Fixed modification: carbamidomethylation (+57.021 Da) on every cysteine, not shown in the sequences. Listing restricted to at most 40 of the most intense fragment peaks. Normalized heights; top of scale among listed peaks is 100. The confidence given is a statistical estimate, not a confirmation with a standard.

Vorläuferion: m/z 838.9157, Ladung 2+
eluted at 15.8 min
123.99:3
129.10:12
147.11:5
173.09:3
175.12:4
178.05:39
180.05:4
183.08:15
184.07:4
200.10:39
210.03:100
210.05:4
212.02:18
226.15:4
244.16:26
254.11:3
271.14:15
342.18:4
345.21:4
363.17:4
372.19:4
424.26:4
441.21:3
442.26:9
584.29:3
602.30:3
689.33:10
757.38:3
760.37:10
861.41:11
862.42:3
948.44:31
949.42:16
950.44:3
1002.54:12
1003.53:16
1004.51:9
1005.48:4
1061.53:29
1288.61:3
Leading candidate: AQATSR[Deamidated]LSTASCPTPK (firm)
Mods: citrullination on R6 | Cleavages seen: 13 of 15 | Protein: Gephyrin (GPHN, Q9NQX3) | Taxon: Homo sapiens
Labelled peaks: 147.11 (y1) | 244.16 (y2) | 345.21 (y3) | 442.26 (y4) | 602.30 (y5) | 689.33 (y6) | 760.37 (y7) | 861.41 (y8) | 948.44 (y9) | 1061.53 (y10) | 200.10 (b2) | 271.14 (b3) | 372.19 (b4) | 129.10 (y1-H2O) | 226.15 (y2-H2O) | 424.26 (y4-H2O) | 584.29 (y5-H2O) | 1288.61 (y12-NH3) | 183.08 (b2-NH3) | 254.11 (b3-NH3) | 441.21 (b5-H2O) | 173.09 (int AT)

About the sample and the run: The sample material stems from Homo sapiens. Conditions of this sample: run type: fraction series; material: post-mortem brain tissue; clinical group: dementia; fraction: ERLIC fraction 07. Proteolysis was carried out with trypsin. Spectra were acquired by HCD fragmentation.